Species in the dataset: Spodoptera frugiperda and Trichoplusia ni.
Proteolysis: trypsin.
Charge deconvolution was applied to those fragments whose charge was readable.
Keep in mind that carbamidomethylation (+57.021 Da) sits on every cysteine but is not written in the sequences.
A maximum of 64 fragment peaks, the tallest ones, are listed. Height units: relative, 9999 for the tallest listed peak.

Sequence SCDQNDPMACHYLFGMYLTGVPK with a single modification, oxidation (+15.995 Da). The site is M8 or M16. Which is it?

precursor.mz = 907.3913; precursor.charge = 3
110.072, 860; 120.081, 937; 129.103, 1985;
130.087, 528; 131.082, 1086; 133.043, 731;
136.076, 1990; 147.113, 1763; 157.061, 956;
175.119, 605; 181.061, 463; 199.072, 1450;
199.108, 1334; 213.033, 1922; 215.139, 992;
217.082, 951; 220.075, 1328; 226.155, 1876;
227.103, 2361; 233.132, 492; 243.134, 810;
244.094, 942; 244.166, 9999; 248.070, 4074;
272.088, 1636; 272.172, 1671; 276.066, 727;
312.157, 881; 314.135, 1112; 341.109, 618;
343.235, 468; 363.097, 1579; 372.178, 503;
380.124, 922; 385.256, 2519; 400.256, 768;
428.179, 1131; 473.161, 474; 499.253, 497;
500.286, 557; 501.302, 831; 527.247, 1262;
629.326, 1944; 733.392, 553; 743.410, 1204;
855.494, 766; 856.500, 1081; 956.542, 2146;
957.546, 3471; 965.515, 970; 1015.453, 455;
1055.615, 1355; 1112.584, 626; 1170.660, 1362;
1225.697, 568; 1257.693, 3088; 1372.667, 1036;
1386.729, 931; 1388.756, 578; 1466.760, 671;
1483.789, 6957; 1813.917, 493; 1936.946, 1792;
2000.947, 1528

y9 at 965.515 and y10 at 1112.584 will fit M8 but will not fit M16. The modified residue is M8: SCDQNDPM(ox)ACHYLFGMYLTGVPK.

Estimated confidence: confident, 99%
Fragment ions: H immonium (110.07), F immonium (120.08), y1-H2O (129.10), y1-NH3 (130.09), C(cam) immonium (133.04), Y immonium (136.08), y1 (147.11), a2 (220.08), y2-H2O (226.16), y2 (244.17), b2 (248.07), y3 (343.24), b3 (363.10), y4 (400.26), internal DQND (473.16), y5 (501.30), y9 (965.52), y10 (1112.58), y17-CH4SO (1936.95), y17 (2000.95)